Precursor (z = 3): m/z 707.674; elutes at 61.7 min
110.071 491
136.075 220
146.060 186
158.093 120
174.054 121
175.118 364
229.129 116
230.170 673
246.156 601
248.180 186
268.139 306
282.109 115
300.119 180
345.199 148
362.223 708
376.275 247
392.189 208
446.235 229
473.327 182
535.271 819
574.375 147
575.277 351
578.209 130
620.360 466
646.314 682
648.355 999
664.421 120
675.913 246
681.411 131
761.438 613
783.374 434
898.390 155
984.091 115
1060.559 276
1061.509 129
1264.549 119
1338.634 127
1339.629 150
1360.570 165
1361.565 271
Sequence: [+229.1629]-DW[+3.9949]ILPSDYDHAEAEAR (highly likely)
Mods: a TMT 6/10/11-plex tag on the N-terminus and oxidation to kynurenine on W2
Calculated monoisotopic mass: 2120.0014 Da
Intensity explained: 74%
Bonds covered: 11 of 15
Observed mass: 2120.000 Da
Stretches of unproven order: P5-D7, Y8-D9, A13-E14
What each peak is: 175.118 y1 | 246.156 y2 | 446.235 y4 | 575.277 y5 | 646.314 y6 | 783.374 y7 | 392.189 y7(2+) | 1360.570 y12 | 345.199 b1 | 535.271 b2 | 648.355 b3 | 761.438 b4 | 1060.559 b7 | 1338.634 b9 | 158.093 y1-17 | 229.129 y2-17 | 620.360 a3 | 282.109 internal PSD-18 | 300.119 internal PSD | 578.209 internal PSDYD | 110.071 imm(H) | 136.075 imm(Y) | 230.170 cleaved tag | 1339.629 b9 M+1 | 1361.565 y12 M+1

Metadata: Organisms in this study: Homo sapiens and Mus musculus. Protease for the digest: trypsin. Acquired with HCD fragmentation.